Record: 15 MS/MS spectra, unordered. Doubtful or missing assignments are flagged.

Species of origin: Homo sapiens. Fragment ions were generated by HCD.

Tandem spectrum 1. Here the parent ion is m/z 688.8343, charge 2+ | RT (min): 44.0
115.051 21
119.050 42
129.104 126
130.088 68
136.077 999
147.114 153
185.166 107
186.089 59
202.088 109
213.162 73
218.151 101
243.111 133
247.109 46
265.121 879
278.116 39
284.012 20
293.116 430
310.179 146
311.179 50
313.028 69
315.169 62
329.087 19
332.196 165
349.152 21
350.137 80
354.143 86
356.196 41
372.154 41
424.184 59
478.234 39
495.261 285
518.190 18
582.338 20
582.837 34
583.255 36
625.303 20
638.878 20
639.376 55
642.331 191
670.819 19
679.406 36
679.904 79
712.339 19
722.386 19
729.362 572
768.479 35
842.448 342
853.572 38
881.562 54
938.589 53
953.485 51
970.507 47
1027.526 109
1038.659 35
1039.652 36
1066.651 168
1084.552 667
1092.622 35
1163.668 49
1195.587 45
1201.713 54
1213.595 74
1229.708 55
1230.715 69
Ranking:
* YEGGQLSFYNAK | 0.99
Chemical formula: C63H89N15O20 | Precursor error: +9.6 ppm | Matched intensity: 76% | Cleavages seen: 11 of 11 | Organism: Homo sapiens
Annotated peaks: 115.05: int GG, 129.10: y1-H2O, 130.09: y1-NH3, 136.08: Imm-Y, 147.11: y1, 186.09: int GQ, 218.15: y2, 243.11: int GGQ, 265.12: a2, 278.12: int YN, 293.12: b2, 315.17: y3-NH3, 332.20: y3, 349.15: int YNA, 350.14: b3, 356.20: int GGQL, 372.15: int EGGQ, 478.23: y4-NH3, 495.26: y4, 518.19: b5-NH3, 625.30: y5-NH3, 642.33: y5, 712.34: y6-NH3, 729.36: y6, 842.45: y7, 953.49: y8-NH3, 970.51: y8, 1027.53: y9, 1084.55: y10, 1195.59: y11-H2O, 1213.60: y11

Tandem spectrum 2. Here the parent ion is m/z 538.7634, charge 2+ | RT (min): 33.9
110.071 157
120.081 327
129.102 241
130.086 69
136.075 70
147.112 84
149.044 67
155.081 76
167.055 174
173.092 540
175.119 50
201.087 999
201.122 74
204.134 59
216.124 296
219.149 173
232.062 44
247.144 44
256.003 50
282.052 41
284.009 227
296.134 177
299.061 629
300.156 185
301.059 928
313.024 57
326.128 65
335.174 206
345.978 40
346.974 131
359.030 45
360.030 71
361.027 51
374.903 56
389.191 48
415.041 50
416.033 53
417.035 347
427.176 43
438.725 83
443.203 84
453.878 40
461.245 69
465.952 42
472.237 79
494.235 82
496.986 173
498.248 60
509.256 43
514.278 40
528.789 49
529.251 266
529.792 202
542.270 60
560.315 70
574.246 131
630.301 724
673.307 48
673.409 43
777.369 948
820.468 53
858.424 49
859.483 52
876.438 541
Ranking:
* AEVFTGHMGK | 0.99
Chemical formula: C47H73N13O14S | Precursor error: +0.2 ppm | Matched intensity: 57% | Cleavages seen: 8 of 9 | Organism: Homo sapiens
Annotated peaks: 110.07: Imm-H, 120.08: Imm-F, 129.10: y1-H2O, 130.09: y1-NH3, 147.11: y1, 173.09: a2, 201.09: b2, 204.13: y2, 219.15: int VF-CO, 247.14: int VF, 296.13: int TGH, 300.16: b3, 326.13: int GHM, 335.17: y3, 389.19: y7++, 427.18: int TGHM, 438.73: y8++, 443.20: int FTGH, 472.24: y4, 494.24: y9-H2O++, 529.25: y5, 630.30: y6, 777.37: y7, 858.42: y8-H2O, 876.44: y8

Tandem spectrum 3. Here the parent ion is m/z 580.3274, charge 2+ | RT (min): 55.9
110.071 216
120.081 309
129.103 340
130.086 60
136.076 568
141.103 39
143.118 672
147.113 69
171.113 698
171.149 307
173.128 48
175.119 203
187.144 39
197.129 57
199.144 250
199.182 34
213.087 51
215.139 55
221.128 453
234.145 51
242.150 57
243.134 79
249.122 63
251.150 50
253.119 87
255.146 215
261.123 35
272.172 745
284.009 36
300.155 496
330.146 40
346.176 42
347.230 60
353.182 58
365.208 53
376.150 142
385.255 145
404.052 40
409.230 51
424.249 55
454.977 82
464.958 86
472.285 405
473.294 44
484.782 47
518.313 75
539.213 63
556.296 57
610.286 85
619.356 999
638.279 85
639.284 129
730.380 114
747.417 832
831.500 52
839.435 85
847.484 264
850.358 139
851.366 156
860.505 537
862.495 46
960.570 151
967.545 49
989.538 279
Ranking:
* GLELQFSIPR | 0.99
Chemical formula: C53H86N14O15 | Precursor error: +0.5 ppm | Matched intensity: 58% | Cleavages seen: 8 of 9 | Organism: Homo sapiens
Annotated peaks: 120.08: Imm-F, 143.12: a2, 171.11: b2, 175.12: y1, 215.14: int LE-CO, 242.15: int LQ, 243.13: int LE, 255.15: y2-NH3, 272.17: y2, 300.16: b3, 365.21: y6-H2O++, 385.26: y3, 472.29: y4, 619.36: y5, 730.38: y6-NH3, 747.42: y6, 860.51: y7, 989.54: y8

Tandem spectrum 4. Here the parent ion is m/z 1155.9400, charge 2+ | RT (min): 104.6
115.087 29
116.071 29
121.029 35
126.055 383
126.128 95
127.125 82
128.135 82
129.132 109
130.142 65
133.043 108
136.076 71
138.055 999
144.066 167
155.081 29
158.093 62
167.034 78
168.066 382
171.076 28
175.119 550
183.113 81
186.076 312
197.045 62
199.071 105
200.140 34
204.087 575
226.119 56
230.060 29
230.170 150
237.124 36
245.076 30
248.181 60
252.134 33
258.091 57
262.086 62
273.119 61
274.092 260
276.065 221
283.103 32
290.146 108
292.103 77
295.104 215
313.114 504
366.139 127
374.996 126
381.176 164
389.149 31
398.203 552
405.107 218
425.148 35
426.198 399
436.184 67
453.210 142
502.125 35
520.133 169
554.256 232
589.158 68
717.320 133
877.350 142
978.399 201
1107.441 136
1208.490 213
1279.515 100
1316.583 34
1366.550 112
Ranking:
* (-17.03)-QSNIC(+57.02)DEDSATETC(+57.02)YTYDR | 0.99
Chemical formula: C92H135N25O41S2 | Precursor error: -1.5 ppm | Matched intensity: 47% | Cleavages seen: 14 of 18 | Organism: Homo sapiens
Annotated peaks: 133.04: Imm-C(cam), 136.08: Imm-Y, 158.09: y1-NH3, 171.08: a2, 175.12: y1, 199.07: b2, 273.12: y2-NH3, 290.15: y2, 295.10: b3-H2O, 313.11: b3, 389.15: int IC(+57.02)D, 398.20: a4, 405.11: int C(+57.02)DE, 425.15: int TC(+57.02)Y, 426.20: b4, 436.18: y3-NH3, 453.21: y3, 520.13: int C(+57.02)DED, 554.26: y4, 717.32: y5, 877.35: y6, 978.40: y7, 1107.44: y8, 1208.49: y9, 1279.52: y10, 1366.55: y11

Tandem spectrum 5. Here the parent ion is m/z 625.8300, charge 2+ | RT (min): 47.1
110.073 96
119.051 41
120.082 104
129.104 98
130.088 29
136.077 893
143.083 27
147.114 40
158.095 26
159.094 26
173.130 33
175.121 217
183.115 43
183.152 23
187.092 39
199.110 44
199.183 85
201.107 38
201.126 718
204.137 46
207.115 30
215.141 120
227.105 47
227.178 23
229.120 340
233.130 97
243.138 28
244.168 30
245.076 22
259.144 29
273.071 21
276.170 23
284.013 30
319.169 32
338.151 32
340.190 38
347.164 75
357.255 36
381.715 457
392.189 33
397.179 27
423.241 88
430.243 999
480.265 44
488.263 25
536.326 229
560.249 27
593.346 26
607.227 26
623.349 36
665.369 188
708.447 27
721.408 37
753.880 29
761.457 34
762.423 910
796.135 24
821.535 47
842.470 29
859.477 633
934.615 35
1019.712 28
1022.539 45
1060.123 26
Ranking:
* DLYPPELFTR | 0.99
Chemical formula: C59H87N13O17 | Precursor error: +8.9 ppm | Matched intensity: 79% | Cleavages seen: 8 of 9 | Organism: Homo sapiens
Annotated peaks: 120.08: Imm-F, 136.08: Imm-Y, 158.10: y1-NH3, 175.12: y1, 199.11: int PE-CO, 201.13: a2, 215.14: int EL-CO, 227.11: int PE, 229.12: b2, 243.14: int EL, 259.14: y2-NH3, 276.17: y2, 340.19: int PEL, 381.72: y6++, 392.19: b3, 423.24: y3, 430.24: y7++, 536.33: y4, 665.37: y5, 762.42: y6, 859.48: y7, 1022.54: y8

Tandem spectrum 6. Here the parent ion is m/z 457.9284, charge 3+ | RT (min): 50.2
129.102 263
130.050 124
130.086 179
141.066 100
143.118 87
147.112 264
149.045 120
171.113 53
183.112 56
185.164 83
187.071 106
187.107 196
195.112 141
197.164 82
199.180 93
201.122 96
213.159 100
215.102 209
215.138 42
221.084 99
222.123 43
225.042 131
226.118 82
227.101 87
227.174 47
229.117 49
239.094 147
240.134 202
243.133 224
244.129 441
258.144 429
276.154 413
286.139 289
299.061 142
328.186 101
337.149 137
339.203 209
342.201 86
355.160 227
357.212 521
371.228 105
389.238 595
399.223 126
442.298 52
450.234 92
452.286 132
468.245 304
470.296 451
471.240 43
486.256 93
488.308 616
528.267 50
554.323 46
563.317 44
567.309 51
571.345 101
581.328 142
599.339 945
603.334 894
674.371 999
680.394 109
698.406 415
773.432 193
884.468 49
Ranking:
* KDLLEVADVLEK | 0.99
Chemical formula: C61H106N14O21 | Precursor error: -1.7 ppm | Matched intensity: 82% | Cleavages seen: 10 of 11 | Organism: Homo sapiens
Annotated peaks: 129.10: y1-H2O, 130.09: y1-NH3, 143.12: int VA-CO, 147.11: y1, 171.11: int VA, 185.16: int VL-CO, 187.07: int AD, 187.11: int DV-CO, 199.18: int LL-CO, 201.12: int DL-CO, 213.16: int VL, 215.10: int DV, 215.14: int LE-CO, 226.12: b2-H2O, 227.10: b2-NH3, 227.17: int LL, 229.12: int DL, 243.13: int LE, 244.13: b2, 258.14: y2-H2O, 276.15: y2, 286.14: int VAD, 328.19: int DVL, 339.20: b3-H2O, 342.20: int DLL, 357.21: b3, 371.23: y3-H2O, 389.24: y3, 399.22: int ADVL, 442.30: a4, 452.29: b4-H2O, 470.30: b4, 471.24: int DLLE, 488.31: y4, 571.35: a5, 581.33: b5-H2O, 599.34: b5, 603.33: y5, 674.37: y6, 680.39: b6-H2O, 698.41: b6, 773.43: y7, 884.47: b8

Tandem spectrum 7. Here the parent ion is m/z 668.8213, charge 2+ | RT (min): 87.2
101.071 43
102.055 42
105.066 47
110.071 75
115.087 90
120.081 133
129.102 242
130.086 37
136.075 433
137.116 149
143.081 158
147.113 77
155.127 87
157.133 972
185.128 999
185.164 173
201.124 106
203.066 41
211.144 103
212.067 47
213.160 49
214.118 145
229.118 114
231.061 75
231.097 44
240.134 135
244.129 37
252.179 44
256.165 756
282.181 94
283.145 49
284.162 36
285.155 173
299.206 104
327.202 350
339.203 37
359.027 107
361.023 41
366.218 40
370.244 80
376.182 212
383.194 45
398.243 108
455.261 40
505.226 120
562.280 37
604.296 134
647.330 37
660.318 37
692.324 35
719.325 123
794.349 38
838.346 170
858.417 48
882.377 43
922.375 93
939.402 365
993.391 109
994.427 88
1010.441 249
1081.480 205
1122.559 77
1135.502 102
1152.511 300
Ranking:
* ALAAAGYDVEKNN(+0.98) | 0.50
* ALAAAGYDVEKN(+0.98)N | 0.45
Localization is not certain.
Annotated peaks (best match): 102.06: Imm-E, 115.09: int AA-CO, 136.08: Imm-Y, 143.08: int AA, 157.13: a2, 185.13: b2, 201.12: int VE-CO, 214.12: int AAA, 229.12: int VE, 231.06: y2-NH3, 256.17: b3, 299.21: a4, 327.20: b4, 370.24: a5, 376.18: y3, 398.24: b5, 455.26: b6, 505.23: y4, 604.30: y5, 719.33: y6, 882.38: y7, 922.38: y8-NH3, 939.40: y8, 1010.44: y9, 1081.48: y10, 1152.51: y11

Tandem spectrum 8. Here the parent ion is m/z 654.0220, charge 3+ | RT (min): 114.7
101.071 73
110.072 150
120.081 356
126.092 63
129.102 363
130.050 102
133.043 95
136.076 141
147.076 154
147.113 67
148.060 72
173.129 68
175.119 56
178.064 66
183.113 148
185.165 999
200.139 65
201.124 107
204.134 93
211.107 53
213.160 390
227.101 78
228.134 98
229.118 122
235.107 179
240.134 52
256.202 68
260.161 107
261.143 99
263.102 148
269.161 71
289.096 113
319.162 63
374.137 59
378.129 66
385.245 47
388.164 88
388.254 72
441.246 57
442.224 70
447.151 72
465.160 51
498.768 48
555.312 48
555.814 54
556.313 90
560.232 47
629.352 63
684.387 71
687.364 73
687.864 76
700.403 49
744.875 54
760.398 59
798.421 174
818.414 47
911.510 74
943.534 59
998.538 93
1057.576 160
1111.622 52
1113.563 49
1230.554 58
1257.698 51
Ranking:
* IVIDFDSINSRPSQKLQ | 0.99
Chemical formula: C86H142N24O28 | Precursor error: +0.8 ppm | Matched intensity: 41% | Cleavages seen: 9 of 16 | Organism: Homo sapiens
Annotated peaks: 101.07: Imm-Q, 120.08: Imm-F, 130.05: y1-NH3, 147.08: y1, 185.17: a2, 213.16: b2, 260.16: y2, 378.13: int DFD, 388.25: y3, 441.25: int PSQK, 465.16: int DFDS, 629.35: y11++, 700.40: y6, 760.40: y13++, 943.53: y8, 1057.58: y9, 1257.70: y11

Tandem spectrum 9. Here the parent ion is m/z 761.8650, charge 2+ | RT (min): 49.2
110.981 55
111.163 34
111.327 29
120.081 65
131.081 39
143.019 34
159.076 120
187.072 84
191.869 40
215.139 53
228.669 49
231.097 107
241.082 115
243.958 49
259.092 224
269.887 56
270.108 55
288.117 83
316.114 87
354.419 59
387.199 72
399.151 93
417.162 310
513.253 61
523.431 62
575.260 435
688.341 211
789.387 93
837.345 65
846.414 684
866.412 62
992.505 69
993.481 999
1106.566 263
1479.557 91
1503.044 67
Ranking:
* TGEEIFGTIGMRPN(+0.98) | 0.99
Chemical formula: C65H103N17O23S | Precursor error: +1.4 ppm | Matched intensity: 83% | Cleavages seen: 10 of 13 | Organism: Homo sapiens
Annotated peaks: 120.08: Imm-F, 131.08: a2, 159.08: b2, 187.07: int GE, 215.14: int TI, 231.10: y2, 241.08: int EE-H2O, 259.09: int EE, 270.11: b3-H2O, 288.12: b3, 316.11: int GEE, 387.20: y3, 399.15: b4-H2O, 417.16: b4, 575.26: y5, 688.34: y6, 789.39: y7, 846.41: y8, 993.48: y9, 1106.57: y10

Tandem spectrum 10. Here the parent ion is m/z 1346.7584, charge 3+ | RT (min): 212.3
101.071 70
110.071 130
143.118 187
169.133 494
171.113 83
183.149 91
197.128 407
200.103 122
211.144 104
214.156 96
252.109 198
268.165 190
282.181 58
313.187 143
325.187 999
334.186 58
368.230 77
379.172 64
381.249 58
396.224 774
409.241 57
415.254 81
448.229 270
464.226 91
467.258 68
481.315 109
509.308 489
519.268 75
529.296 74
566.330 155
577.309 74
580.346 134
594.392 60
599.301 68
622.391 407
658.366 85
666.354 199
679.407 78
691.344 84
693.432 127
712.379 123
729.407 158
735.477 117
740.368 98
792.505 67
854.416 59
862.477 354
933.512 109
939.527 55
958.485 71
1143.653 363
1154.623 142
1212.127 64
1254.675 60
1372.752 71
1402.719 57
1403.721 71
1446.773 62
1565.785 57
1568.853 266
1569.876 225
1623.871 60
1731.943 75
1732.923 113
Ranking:
* AVPVQALLLNQELLLN(+0.98)PTHQIYPVTQPLAPVHNPISV | 0.50
* AVPVQALLLN(+0.98)QELLLNPTHQIYPVTQPLAPVHNPISV | 0.20
* AVPVQALLLNQ(+0.98)ELLLNPTHQIYPVTQPLAPVHNPISV | 0.10
* another sequence or form | 0.20
Localization is not certain.
Organism: Homo sapiens
Annotated peaks (best match): 101.07: Imm-Q, 110.07: Imm-H, 143.12: a2, 171.11: b2, 268.17: b3, 282.18: int PLA, 313.19: int QAL, 325.19: int PVQ, 334.19: int PVH, 381.25: int LAPV, 396.22: int PVQA, 415.25: y4, 448.23: int PVHN, 464.23: int PTHQ, 467.26: y9++, 509.31: int PVQAL, 529.30: y5, 566.33: b6, 577.31: int PTHQI, 622.39: int PVQALL, 658.37: int PVHNPI, 666.35: y6, 679.41: b7, 740.37: int PTHQIY, 792.51: b8, 862.48: y8, 933.51: y9, 1143.65: y11, 1154.62: y21++, 1212.13: y22++, 1254.68: y12-NH3, 1372.75: y13, 1568.85: y15, 1623.87: y29++, 1731.94: y16

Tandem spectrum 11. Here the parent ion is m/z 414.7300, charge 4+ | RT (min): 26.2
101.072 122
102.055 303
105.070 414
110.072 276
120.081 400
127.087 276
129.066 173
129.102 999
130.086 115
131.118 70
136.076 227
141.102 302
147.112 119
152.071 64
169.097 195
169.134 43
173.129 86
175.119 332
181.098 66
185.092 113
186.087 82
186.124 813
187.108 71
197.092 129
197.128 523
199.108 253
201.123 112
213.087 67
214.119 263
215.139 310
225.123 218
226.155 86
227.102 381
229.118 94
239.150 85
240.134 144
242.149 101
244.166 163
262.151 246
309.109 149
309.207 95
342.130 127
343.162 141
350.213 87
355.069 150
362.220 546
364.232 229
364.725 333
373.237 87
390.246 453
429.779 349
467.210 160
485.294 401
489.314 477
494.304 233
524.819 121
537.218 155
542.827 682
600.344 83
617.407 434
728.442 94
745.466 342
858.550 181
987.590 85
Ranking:
* NVEIDPEIQKVKSR as its M+1 isotope | 0.70
* N(+0.98)VEIDPEIQKVKSR | 0.20
The extra dalton could be deamidation or an isotope peak.
Organism: Homo sapiens
Annotated peaks (best match): 101.07: Imm-Q, 102.06: Imm-E, 175.12: y1, 185.09: int DP-CO, 186.12: a2, 197.09: b2-NH3, 199.11: int PE-CO, 201.12: int VE-CO, 213.09: int DP, 214.12: b2, 227.10: int PE, 229.12: int VE, 242.15: int IQ, 262.15: y2, 309.21: y5++, 342.13: int DPE, 343.16: b3, 362.22: y9+++, 364.23: y6-H2O++, 364.73: y6-NH3++, 373.24: y6++, 390.25: y3, 429.78: y7++, 485.29: y8-H2O++, 489.31: y4, 494.30: y8++, 542.83: y9++, 600.34: y10++, 617.41: y5, 728.44: y6-NH3, 745.47: y6, 858.55: y7, 987.59: y8

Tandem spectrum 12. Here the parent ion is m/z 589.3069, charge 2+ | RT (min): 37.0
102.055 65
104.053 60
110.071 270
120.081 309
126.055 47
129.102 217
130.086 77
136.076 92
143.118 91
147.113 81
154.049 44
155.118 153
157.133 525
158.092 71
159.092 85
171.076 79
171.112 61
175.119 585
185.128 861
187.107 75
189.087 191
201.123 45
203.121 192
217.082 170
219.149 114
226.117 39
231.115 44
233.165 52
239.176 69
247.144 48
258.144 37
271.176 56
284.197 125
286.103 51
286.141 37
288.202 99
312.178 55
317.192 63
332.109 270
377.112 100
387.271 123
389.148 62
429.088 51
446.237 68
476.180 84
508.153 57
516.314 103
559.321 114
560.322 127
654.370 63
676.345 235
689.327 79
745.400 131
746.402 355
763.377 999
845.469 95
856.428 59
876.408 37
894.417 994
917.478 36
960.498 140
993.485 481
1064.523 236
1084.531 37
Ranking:
* LAVMSC(+57.02)EVLR | 0.99
Chemical formula: C49H88N14O15S2 | Precursor error: -0.2 ppm | Matched intensity: 61% | Cleavages seen: 9 of 9 | Organism: Homo sapiens
Annotated peaks: 102.06: Imm-E, 104.05: Imm-M, 143.12: int AV-CO, 157.13: a2, 158.09: y1-NH3, 171.11: int AV, 175.12: y1, 185.13: b2, 203.12: int VM-CO, 231.12: int VM, 271.18: y2-NH3, 284.20: b3, 288.20: y2, 377.11: int SC(+57.02)E, 387.27: y3, 389.15: int C(+57.02)EV, 476.18: int SC(+57.02)EV, 508.15: int MSC(+57.02)E, 516.31: y4, 676.35: y5, 763.38: y6, 876.41: y7-H2O, 894.42: y7, 993.49: y8, 1064.52: y9

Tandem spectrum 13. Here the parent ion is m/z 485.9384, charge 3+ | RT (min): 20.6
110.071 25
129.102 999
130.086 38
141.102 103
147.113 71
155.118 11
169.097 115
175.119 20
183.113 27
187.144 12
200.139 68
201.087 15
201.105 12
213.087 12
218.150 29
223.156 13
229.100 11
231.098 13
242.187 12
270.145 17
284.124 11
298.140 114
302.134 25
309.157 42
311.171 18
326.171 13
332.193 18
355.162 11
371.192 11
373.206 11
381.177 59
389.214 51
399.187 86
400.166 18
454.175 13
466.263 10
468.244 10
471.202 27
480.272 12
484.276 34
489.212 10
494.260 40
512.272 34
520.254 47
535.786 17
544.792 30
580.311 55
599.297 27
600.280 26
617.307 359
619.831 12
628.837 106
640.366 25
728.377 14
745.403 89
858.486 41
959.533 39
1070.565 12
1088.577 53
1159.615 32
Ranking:
* AKPAETLKPMGNAK | 0.99
Chemical formula: C63H110N18O19S | Precursor error: +1.3 ppm | Matched intensity: 80% | Cleavages seen: 12 of 13 | Organism: Homo sapiens
Annotated peaks: 129.10: y1-H2O, 130.09: y1-NH3, 147.11: y1, 183.11: b2-NH3, 200.14: b2, 218.15: y2, 284.12: int AET-H2O, 298.14: int PAE, 302.13: int AET, 309.16: y6++, 332.19: y3, 373.21: y7++, 389.21: y4, 399.19: int PAET, 400.17: int PMGN, 471.20: int PMGNA, 480.27: y9++, 512.27: int PAETL, 520.25: y5, 535.79: y10-H2O++, 544.79: y10++, 580.31: y11++, 600.28: y6-NH3, 617.31: y6, 619.83: b12++, 628.84: y12++, 640.37: int PAETLK, 728.38: y7-NH3, 745.40: y7, 858.49: y8, 959.53: y9, 1070.57: y10-H2O, 1088.58: y10, 1159.62: y11

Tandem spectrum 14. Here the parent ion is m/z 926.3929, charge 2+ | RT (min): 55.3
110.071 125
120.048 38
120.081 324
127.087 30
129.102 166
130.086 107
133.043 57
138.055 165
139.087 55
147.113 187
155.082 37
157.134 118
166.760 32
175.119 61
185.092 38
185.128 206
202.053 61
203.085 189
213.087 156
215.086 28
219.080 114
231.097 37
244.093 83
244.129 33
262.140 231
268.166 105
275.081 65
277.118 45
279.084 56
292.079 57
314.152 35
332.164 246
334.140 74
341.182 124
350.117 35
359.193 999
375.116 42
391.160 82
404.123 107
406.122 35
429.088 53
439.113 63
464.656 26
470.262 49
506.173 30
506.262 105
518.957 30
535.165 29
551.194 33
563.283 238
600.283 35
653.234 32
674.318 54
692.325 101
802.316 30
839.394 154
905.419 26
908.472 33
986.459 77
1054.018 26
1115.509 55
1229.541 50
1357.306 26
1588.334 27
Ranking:
* IAM(+15.99)MC(+57.02)NEFFEGFPDK | 0.98
Chemical formula: C82H118N18O25S3 | Precursor error: +1.9 ppm | Matched intensity: 79% | Cleavages seen: 12 of 14 | Organism: Homo sapiens
Annotated peaks: 120.08: Imm-F, 129.10: y1-H2O, 130.09: y1-NH3, 133.04: Imm-C(cam), 147.11: y1, 157.13: a2, 185.09: int PD-CO, 185.13: b2, 213.09: int PD, 219.08: int AM(+15.99), 244.09: int NE, 244.13: y2-H2O, 262.14: y2, 268.17: b3-CH4SO, 275.08: int C(+57.02)N, 277.12: int EF, 279.08: int M(+15.99)M, 292.08: int MC(+57.02), 314.15: b3-H2O, 332.16: b3, 334.14: int FEG, 341.18: y3-H2O, 350.12: int AM(+15.99)M, 359.19: y3, 391.16: int NEF, 404.12: int C(+57.02)NE, 406.12: int MC(+57.02)N, 439.11: int M(+15.99)MC(+57.02), 506.26: y4, 535.17: int MC(+57.02)NE, 551.19: int C(+57.02)NEF, 563.28: y5, 674.32: y6-H2O, 692.33: y6, 839.39: y7, 986.46: y8, 1115.51: y9, 1229.54: y10

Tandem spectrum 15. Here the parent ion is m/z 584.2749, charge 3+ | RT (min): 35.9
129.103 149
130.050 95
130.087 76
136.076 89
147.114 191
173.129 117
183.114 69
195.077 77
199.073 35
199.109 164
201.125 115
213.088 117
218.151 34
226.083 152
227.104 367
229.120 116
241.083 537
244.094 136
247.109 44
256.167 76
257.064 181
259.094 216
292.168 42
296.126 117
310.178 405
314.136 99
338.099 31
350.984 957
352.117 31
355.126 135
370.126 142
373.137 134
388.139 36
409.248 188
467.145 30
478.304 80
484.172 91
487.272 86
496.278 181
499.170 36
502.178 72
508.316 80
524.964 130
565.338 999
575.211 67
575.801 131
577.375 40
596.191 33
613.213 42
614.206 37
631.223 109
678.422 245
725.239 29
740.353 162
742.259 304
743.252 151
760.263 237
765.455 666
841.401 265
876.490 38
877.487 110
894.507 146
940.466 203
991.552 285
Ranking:
* EEEENEPESLGVVYK | 0.99
Chemical formula: C75H115N17O31 | Precursor error: +4.8 ppm | Matched intensity: 68% | Cleavages seen: 11 of 14 | Organism: Homo sapiens
Annotated peaks: 129.10: y1-H2O, 130.09: y1-NH3, 136.08: Imm-Y, 147.11: y1, 173.13: int SL-CO, 183.11: int SL-H2O, 199.11: int EP-CO, 201.13: int SL, 226.08: int EN-H2O, 227.10: int EP, 241.08: b2-H2O, 244.09: int EN, 256.17: int GVV, 259.09: b2, 292.17: y2-H2O, 296.13: int PES-H2O, 310.18: y2, 314.14: int PES, 355.13: int EEN-H2O, 370.13: b3-H2O, 373.14: int EEN, 388.14: b3, 409.25: y3, 487.27: y9-H2O++, 496.28: y9++, 499.17: b4-H2O, 502.18: int EEEN, 508.32: y4, 565.34: y5, 613.21: b5-H2O, 631.22: b5, 678.42: y6, 742.26: b6-H2O, 760.26: b6, 765.46: y7, 876.49: y8-H2O, 991.55: y9